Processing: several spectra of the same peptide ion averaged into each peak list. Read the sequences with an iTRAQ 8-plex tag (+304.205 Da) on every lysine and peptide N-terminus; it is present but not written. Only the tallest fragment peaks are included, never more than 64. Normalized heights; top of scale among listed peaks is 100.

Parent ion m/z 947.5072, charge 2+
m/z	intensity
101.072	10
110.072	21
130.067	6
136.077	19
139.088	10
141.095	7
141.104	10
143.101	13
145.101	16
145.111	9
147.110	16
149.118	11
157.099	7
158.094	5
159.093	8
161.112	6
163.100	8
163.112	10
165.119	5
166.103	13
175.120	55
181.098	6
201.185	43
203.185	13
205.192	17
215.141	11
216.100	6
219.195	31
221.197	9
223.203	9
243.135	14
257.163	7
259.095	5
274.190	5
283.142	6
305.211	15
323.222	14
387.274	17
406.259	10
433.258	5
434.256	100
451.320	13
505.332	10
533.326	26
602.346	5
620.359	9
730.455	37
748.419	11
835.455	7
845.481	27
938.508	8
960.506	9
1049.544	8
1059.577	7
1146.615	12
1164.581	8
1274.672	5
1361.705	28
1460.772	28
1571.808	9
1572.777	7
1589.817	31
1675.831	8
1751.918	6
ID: EVSQSVDDTIELVR (very strong, 99%)
PTMs: only the fixed ones
Molecular formula: C73[13C]7H136N21[15N]O30
Intensity explained: 54%
Source protein: Transcriptional repressor FrmR (frmR, P0AAP3)
Protein positions: 74-87
Interpreted peaks: y1 175.12 | y2 274.19 | y3 387.27 | y6 730.46 | y7 845.48 | y8 960.51 | y9 1059.58 | y10 1146.62 | y11 1274.67 | y12 1361.71 | y13 1460.77 | b1 434.26 | b2 533.33 | b3 620.36 | b4 748.42 | b5 835.46 | b7 1049.54 | b8 1164.58 | y1-NH3 158.09 | y2-NH3 257.16 | b3-H2O 602.35 | a1 406.26 | a2 505.33 | p-H2O^2 938.51 | internal-TI 215.14 | internal-SQ 216.10 | internal-IE 243.14 | immonium Q 101.07 | whole tag 305.21

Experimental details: Species sampled: Escherichia coli. Precursor fragmentation: HCD.